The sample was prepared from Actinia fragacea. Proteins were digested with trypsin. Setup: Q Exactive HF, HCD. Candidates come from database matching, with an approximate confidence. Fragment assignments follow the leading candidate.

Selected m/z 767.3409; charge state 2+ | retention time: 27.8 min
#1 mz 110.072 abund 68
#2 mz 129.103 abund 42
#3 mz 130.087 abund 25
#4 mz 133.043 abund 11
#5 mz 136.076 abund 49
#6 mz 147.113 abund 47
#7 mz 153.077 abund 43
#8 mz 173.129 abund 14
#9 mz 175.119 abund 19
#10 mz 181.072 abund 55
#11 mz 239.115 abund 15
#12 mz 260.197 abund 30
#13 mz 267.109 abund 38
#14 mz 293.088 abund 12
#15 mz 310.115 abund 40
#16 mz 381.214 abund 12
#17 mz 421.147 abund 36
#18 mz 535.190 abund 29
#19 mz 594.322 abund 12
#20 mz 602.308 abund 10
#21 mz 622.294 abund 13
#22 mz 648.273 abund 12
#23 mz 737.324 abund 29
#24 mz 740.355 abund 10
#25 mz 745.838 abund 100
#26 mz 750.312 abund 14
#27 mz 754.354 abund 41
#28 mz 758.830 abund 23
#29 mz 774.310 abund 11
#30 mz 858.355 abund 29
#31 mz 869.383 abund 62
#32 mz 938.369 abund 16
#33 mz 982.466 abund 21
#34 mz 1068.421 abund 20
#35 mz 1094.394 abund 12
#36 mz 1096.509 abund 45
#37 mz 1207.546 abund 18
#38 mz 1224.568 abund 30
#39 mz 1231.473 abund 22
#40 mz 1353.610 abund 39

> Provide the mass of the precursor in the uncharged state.
1532.667 Da. Working: subtract the proton mass 1.00728 from the m/z, then multiply by 2.

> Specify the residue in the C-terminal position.
K = lysine.

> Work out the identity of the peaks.
immonium H at 110.072 | y(1)-H2O at 129.103 | y(1)-NH3 at 130.087 | immonium C(cam) at 133.043 | immonium Y at 136.076 | y(1) at 147.113 | a(1) at 153.077 | b(1) at 181.072 | y(2) at 260.197 | b(2) at 310.115 | b(3)-NH3 at 421.147 | b(4)-NH3 at 535.190 | y(6) at 594.322 | b(5)-NH3 at 648.273 | y(7)-NH3 at 737.324 | y(7) at 754.354 | p-NH3^2 at 758.830 | y(8) at 869.383 | y(9) at 982.466 | b(10)-NH3 at 1094.394 | y(10) at 1096.509 | y(11)-NH3 at 1207.546 | y(11) at 1224.568 | y(12) at 1353.610

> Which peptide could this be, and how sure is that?
(carb)-HEQNIDC(cam)GGGYIK
Assignment confidence: 0.90
Other candidates: nothing close

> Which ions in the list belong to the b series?
b1 and b2.

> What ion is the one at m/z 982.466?
m/z 982.466 is due to y(9), that is, the last 9 residues (IDCGGGYIK), charge 1+.

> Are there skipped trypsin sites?
No.